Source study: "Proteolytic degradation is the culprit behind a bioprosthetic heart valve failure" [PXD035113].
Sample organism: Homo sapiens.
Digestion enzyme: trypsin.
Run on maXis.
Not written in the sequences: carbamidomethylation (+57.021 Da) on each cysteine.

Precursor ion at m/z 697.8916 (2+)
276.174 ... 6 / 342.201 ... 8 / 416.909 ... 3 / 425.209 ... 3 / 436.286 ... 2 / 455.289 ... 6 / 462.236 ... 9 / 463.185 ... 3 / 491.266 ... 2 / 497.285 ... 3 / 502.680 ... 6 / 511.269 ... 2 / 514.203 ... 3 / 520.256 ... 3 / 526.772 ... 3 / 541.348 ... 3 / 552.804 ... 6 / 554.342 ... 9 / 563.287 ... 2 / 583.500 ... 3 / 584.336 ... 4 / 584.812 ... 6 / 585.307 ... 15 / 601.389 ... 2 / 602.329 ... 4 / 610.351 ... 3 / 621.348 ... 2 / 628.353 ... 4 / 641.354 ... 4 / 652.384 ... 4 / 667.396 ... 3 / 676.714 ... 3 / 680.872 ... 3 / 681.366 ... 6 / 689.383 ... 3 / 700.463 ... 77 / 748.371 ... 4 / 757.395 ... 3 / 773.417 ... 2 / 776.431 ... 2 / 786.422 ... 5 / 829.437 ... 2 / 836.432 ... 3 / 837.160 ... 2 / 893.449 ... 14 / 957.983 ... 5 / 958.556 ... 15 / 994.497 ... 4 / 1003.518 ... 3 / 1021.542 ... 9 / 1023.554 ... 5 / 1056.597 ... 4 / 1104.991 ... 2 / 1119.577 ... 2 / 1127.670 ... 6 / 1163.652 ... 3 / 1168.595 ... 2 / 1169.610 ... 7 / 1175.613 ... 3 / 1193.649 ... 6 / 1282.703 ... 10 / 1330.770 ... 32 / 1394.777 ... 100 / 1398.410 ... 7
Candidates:
  LLFKGSEM(+15.99)VVAGK (0.90)
Modifications: oxidation on M8; Chemical formula: C63H107N15O18S; Calculated monoisotopic mass: 1393.7639 Da; Mass error: +3.4 ppm; Share of listed intensity explained: 30%; Bonds covered: 5 of 12; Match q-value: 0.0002; Measured neutral mass: 1393.769 Da
Fragment assignments: 511.269 b9^2, 541.348 b5-H2O, 584.812 y11^2, 641.354 y12^2, 689.383 parent-NH3^2, 836.432 y8, 893.449 y9, 1003.518 b9-H2O, 1021.542 b9, 1168.595 y11, 1394.777 parent